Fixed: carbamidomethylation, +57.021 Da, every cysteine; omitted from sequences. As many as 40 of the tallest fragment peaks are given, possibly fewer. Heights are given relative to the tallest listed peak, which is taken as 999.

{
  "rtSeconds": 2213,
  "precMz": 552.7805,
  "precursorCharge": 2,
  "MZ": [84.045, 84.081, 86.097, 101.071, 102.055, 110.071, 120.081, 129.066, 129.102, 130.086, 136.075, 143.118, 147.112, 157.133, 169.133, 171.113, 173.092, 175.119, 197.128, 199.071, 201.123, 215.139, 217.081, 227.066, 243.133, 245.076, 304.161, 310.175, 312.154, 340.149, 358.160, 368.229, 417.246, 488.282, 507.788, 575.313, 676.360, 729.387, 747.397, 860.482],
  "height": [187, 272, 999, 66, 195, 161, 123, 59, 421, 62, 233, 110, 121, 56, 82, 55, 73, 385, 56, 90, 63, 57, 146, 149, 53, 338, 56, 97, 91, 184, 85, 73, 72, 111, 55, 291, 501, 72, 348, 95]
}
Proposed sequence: EDLATSALER
Confidence: 99%
Alternative assignments: none
Mods: none; Elemental formula: C45H77N13O19; Calculated mass: 1103.5459 Da; Matched intensity: 65%; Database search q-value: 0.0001; Neutral mass: 1103.546 Da; Order not fixed by the main ion series: E1-D2
Annotated peaks: 84.045: E-H2O immonium, 86.097: L/I immonium, 102.055: a1, 173.092: int. AT, 175.119: y1, 215.139: int. LE-CO, 217.081: a2, 227.066: b2-H2O, 243.133: int. LE, 245.076: b2, 304.161: y2, 340.149: b3-H2O, 358.160: b3, 417.246: y3, 488.282: y4, 575.313: y5, 676.360: y6, 729.387: y7-H2O, 747.397: y7, 860.482: y8

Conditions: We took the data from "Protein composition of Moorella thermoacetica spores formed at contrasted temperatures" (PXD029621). Organism of origin: Moorella thermoacetica ATCC 39073. Experimental condition: strain: ATCC 39073; material: spores; treatment: sporulation at 55 °C; medium: meat liver agar; extract: total spore protein extract. The peptides come from proteins digested with trypsin. Instrument = Exactive Plus; fragmentation = HCD.